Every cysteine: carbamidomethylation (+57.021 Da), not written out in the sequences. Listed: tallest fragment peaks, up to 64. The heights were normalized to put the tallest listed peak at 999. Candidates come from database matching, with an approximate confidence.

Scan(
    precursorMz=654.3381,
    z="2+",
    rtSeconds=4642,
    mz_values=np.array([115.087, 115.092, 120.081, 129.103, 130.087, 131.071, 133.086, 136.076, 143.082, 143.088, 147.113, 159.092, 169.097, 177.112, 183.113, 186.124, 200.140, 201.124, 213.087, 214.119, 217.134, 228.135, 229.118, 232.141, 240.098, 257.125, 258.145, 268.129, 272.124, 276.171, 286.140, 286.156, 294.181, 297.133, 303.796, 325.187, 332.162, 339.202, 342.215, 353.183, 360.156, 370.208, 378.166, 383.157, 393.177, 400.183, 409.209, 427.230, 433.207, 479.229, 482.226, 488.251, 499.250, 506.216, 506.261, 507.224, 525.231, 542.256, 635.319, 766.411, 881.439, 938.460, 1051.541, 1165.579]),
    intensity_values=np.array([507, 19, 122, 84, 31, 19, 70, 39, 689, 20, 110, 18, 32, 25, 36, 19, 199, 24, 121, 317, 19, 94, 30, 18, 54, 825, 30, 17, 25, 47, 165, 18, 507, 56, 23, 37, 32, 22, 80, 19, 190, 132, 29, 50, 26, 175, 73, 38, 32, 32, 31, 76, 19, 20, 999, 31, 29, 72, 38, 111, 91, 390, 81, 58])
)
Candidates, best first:
- (+43.01)-VNLGDIFPDFK (confidence 0.85)
- anything else (confidence 0.15)
Elemental formula: C61H90N14O18 | Mass error: +4.5 ppm | Share of listed intensity explained: 85% | Cleavages seen: 9 of 10 | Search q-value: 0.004 | Protein match: Peroxiredoxin-6-like (LOC116304834, A0A6P8IU89) | Residues the ladder does not order: I6-F7
Interpreted peaks: 115.087: a1 | 120.081: imm F | 129.103: y1-H2O | 130.087: y1-NH3 | 143.082: b1 | 147.113: y1 | 200.140: internal NL-CO | 201.124: internal DI-CO | 213.087: internal PD | 228.135: internal NL | 229.118: internal DI | 240.098: b2-NH3 | 257.125: b2 | 276.171: y2-H2O | 286.140: internal LGD | 294.181: y2 | 342.215: a3 | 353.183: b3-NH3 | 360.156: internal FPD | 370.208: b3 | 400.183: internal NLGD | 409.209: y3 | 427.230: b4 | 433.207: internal GDIF | 488.251: y4-H2O | 506.261: y4 | 507.224: internal FPDF | 525.231: b5-NH3 | 542.256: b5 | 635.319: y5-H2O | 766.411: y6 | 881.439: y7 | 938.460: y8 | 1051.541: y9 | 1165.579: y10

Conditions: Organism(s): Actinia fragacea. Conditions of this sample: extract: SDT buffer protein extract, trypsin digest. Cleavage enzyme: trypsin. Peptides were fragmented with HCD and the spectra were recorded on Q Exactive HF.